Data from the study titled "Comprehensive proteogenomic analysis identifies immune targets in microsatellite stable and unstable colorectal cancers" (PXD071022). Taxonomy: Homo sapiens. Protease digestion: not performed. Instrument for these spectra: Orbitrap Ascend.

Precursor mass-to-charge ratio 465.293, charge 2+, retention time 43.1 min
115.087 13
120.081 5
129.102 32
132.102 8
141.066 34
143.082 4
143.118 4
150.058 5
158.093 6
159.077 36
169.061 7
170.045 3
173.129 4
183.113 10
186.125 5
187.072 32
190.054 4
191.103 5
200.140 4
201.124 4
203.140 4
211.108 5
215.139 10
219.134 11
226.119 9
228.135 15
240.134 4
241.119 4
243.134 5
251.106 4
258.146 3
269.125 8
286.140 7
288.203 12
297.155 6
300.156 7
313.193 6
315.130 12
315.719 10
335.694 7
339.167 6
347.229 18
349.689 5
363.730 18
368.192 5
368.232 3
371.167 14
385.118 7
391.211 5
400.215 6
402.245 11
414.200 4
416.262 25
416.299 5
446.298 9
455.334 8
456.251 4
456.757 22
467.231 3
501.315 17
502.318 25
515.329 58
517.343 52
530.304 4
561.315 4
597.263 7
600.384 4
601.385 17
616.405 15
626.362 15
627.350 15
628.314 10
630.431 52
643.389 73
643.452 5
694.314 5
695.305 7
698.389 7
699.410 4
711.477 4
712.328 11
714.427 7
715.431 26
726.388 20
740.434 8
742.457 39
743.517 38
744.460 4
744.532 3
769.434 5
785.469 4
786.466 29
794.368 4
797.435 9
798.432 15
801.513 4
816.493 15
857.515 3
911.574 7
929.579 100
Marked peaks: {"132.10": "y1 +L", "288.20": "y2 +R", "416.30": "y3 +K", "517.34": "y4 +T", "630.43": "y5 +L", "315.72": "y5^2", "743.52": "y6 +I", "187.07": "b2 +GE", "300.16": "b3 +I", "169.06": "b2-H2O", "159.08": "a2", "929.58": "parent"}
Peptide matches: {"GEILTKRL": "80%", "GELLTKRL": "15%"}
Leucine and isoleucine cannot be told apart here.
Precursor neutral mass: 928.571 Da
Probably co-isolated: GEQVAVKSL (2+, m/z 465.77): y2 219.13, b3 315.13, y3 347.23, b4 414.20, y4 446.30, y6 616.41, y7 744.46